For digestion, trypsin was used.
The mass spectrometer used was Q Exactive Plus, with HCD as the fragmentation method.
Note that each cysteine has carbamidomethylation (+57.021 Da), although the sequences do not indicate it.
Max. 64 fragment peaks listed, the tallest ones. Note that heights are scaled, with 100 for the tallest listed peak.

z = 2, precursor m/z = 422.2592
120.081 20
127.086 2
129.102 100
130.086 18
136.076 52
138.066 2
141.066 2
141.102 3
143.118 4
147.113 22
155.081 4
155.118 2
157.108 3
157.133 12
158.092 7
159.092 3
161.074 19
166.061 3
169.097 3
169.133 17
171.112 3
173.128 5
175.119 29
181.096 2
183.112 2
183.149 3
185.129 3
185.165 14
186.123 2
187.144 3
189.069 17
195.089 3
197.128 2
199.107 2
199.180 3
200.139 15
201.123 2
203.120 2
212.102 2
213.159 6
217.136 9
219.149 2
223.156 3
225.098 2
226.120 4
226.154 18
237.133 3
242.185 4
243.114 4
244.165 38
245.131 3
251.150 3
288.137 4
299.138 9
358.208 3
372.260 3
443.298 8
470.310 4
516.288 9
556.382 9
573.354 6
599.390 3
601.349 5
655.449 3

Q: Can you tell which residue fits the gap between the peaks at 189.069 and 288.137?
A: The gap is 99.068, which matches valine (V), residue mass 99.068.

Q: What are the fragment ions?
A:
129.10 y1-H2O+
244.17 y2+
147.11 y1+
161.07 a2+
130.09 y1-NH3+
226.15 y2-H2O+
189.07 b2+
556.38 y5+
443.30 y4+
288.14 b3+
655.45 y6+
372.26 y3+

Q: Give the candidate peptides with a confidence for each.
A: GMVLAKPK
Estimated confidence: 99%

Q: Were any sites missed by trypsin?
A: No missed cleavages.

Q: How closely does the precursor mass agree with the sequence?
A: Referenced to the computed m/z of 422.2597, the error is -1.1 ppm.

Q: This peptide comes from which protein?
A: Elongation factor Tu (tufB, A0A0K2G9S8, Nitrospira moscoviensis), residues 297 to 304; number of other genes with the same peptide: 1.

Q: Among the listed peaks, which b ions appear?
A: b2 and b3.